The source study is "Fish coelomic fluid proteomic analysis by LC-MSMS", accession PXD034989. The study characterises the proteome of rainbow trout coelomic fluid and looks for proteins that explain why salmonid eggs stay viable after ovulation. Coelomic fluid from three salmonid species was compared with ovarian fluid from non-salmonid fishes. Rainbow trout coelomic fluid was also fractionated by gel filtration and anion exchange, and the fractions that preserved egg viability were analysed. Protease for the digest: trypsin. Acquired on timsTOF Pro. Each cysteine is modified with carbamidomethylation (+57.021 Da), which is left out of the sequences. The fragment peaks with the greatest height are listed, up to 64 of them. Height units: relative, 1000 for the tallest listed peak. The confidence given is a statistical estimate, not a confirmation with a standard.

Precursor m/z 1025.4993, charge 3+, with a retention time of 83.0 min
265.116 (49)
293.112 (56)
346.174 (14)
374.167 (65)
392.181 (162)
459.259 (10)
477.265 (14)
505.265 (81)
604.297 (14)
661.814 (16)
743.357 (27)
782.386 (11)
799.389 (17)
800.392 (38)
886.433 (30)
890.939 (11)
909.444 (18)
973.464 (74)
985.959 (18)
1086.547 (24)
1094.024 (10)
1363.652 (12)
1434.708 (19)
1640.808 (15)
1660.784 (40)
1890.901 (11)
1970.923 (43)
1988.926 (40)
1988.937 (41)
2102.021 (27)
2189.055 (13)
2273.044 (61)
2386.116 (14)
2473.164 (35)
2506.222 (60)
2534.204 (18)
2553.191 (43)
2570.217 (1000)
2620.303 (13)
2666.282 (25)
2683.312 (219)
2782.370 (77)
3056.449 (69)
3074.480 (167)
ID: EYVLPSLSIHM[Oxidation]QPEANYISSGTFEAFK
Match confidence: very strong
Mods: oxidation on M11
Calculated monoisotopic mass: 3073.4743 Da
Backbone bonds with an ion: 13 of 26
Observed mass: 3073.476 Da
Stretches of unproven order: E1-Y2, S8-Q12, P13-E14, N16-Y17, G21-K27
Annotated peaks: 799.389 -> y7, 886.433 -> y8 +S, 973.464 -> y9 +S, 1086.547 -> y10 +I, 1363.652 -> y12 +NY, 1660.784 -> y15 +PEA, 2273.044 -> y20, 2386.116 -> y21 +L, 2473.164 -> y22 +S, 2570.217 -> y23 +P, 2683.312 -> y24 +L, 2782.370 -> y25 +V, 293.112 -> b2 +EY, 392.181 -> b3 +V, 505.265 -> b4 +L, 1640.808 -> b14, 1988.937 -> b17 +ANY, 2102.021 -> b18 +I, 2189.055 -> b19 +S, 2506.222 -> y23-CH4SO, 2553.191 -> y23-NH3, 2666.282 -> y24-NH3, 374.167 -> b3-H2O, 1970.923 -> b17-H2O, 985.959 -> b17-H2O++, 265.116 -> a2, 3074.480 -> p